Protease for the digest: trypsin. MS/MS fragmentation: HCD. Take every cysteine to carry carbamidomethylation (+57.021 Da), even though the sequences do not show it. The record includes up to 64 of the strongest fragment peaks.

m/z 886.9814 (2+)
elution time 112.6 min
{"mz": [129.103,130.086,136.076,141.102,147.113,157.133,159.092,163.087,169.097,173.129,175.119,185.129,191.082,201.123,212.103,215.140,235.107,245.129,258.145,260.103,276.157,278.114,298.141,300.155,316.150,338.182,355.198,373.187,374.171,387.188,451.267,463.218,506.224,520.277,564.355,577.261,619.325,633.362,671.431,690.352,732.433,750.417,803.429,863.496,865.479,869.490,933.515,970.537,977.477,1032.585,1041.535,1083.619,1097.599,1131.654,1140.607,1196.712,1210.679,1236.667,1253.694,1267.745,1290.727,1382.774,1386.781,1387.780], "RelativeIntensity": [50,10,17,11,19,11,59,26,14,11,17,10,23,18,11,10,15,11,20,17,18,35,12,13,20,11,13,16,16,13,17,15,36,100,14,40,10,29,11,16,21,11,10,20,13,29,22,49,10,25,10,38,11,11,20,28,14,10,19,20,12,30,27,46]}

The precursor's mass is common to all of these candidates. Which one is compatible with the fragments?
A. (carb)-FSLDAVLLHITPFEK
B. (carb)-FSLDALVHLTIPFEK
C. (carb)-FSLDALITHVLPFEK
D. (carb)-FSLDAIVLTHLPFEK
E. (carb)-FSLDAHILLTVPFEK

(C)
Matching the b and y ions to the spectrum gives 11 for A, 15 for B, 20 for C, 15 for D and 11 for E.

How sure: 0.99
Annotation: y1-H2O at 129.103, y1-NH3 at 130.086, y1 at 147.113, int. AL-CO at 157.133, a1 at 163.087, int. SL-CO at 173.129, int. AL at 185.129, b1 at 191.082, int. SL at 201.123, int. IT at 215.140, int. PF at 245.129, y2-H2O at 258.145, b2-H2O at 260.103, y2 at 276.157, b2 at 278.114, int. SLD-H2O at 298.141, int. LDA at 300.155, int. SLD at 316.150, int. THV at 338.182, b3-H2O at 373.187, int. PFE at 374.171, int. SLDA at 387.188, int. ITHV at 451.267, b4 at 506.224, y4 at 520.277, b5 at 577.261, y5 at 633.362, b6 at 690.352, y6 at 732.433, b7 at 803.429, y7 at 869.490, y8 at 970.537, b9 at 1041.535, y9 at 1083.619, b10 at 1140.607, y10 at 1196.712, b11 at 1253.694, y11 at 1267.745, y12 at 1382.774